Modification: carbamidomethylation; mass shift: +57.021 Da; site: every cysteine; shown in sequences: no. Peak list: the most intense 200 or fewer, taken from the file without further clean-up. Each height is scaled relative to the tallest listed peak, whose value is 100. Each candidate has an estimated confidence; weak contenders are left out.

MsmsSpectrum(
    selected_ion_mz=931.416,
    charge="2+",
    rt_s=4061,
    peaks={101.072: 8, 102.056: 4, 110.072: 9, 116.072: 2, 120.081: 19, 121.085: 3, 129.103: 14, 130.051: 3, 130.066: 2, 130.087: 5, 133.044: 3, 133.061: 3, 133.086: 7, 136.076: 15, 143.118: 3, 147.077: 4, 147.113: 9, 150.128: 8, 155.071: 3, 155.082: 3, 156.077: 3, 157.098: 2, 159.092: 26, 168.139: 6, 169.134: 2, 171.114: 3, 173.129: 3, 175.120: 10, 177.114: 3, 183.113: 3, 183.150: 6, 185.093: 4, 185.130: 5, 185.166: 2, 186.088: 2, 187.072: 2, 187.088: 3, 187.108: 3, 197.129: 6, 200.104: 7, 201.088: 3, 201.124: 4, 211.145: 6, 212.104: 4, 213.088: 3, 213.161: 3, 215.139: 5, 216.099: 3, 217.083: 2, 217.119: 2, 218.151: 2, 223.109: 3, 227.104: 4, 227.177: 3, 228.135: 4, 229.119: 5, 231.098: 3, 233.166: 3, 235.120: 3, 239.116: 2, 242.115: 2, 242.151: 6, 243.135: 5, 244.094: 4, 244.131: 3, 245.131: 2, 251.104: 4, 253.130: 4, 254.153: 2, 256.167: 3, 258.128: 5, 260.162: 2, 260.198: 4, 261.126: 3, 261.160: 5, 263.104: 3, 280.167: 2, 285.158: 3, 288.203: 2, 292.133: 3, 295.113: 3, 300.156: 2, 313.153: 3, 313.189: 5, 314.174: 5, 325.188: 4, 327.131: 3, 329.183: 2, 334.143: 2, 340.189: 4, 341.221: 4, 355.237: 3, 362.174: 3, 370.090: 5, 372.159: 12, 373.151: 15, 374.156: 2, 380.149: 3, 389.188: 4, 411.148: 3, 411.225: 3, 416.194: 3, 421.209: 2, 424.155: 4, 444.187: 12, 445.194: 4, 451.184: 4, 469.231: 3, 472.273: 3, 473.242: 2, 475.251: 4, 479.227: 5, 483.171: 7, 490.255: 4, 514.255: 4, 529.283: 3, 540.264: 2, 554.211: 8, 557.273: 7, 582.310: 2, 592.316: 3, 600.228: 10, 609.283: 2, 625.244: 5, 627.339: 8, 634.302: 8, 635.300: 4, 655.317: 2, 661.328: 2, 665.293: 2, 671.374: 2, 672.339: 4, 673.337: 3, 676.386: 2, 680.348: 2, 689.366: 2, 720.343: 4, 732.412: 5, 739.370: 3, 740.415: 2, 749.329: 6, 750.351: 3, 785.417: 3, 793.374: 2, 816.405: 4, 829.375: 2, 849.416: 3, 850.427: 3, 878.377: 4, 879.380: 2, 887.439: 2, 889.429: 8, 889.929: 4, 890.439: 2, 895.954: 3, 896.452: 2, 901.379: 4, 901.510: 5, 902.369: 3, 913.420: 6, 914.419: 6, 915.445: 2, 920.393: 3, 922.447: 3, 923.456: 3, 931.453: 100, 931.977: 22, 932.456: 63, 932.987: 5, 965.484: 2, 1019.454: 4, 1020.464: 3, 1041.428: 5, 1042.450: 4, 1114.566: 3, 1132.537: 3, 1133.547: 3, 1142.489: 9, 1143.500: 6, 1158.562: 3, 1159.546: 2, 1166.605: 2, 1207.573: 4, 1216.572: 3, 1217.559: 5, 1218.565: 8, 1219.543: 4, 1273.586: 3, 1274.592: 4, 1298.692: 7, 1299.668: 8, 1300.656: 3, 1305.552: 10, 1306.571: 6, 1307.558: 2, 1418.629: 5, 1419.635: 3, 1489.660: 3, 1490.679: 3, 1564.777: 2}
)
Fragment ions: 147.113 y1 +K | 260.198 y2 +L | 490.255 y4 +DD | 634.302 y6 +GS | 749.329 y7 +D | 878.377 y8 +E | 1041.428 y9 +Y | 1142.489 y10 +T | 1305.552 y11 +Y | 1418.629 y12 +L | 1489.660 y13 +A | 187.072 b2 +AD | 373.151 b3 +W | 444.187 b4 +A | 557.273 b5 +L | 720.343 b6 +Y | 129.103 y1-H2O | 130.087 y1-NH3 | 829.375 y14-H2O++ | 416.194 a4 | 102.056 imm(E) | 136.076 imm(Y) | 159.092 imm(W) | 374.156 b3 isotope | 445.194 b4 isotope | 635.300 y6 isotope | 879.380 y8 isotope | 1143.500 y10 isotope | 1419.635 y12 isotope
Possible identities: {"ADWALYTYEDGSDDLK": 0.99}
Mods: none
Formula: C83H116N18O31
Monoisotopic mass: 1860.8054 Da
Bond coverage: 12 of 15
Observed mass: 1860.817 Da
Peptide ends: one end was not made by the enzyme
Order not shown by the fragments: A1-D2, G11-S12

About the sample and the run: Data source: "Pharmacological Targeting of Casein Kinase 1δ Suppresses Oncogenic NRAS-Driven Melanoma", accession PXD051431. Sampled organism(s): Homo sapiens. The sample: strain: SK-MEL-103; material: cells; treatment: bait: FLAG-S-NRAS Q61R; extract: tandem affinity purification (anti-FLAG then S-protein). The sample was digested using trypsin. MS2 spectra: HCD, acquired on Q Exactive.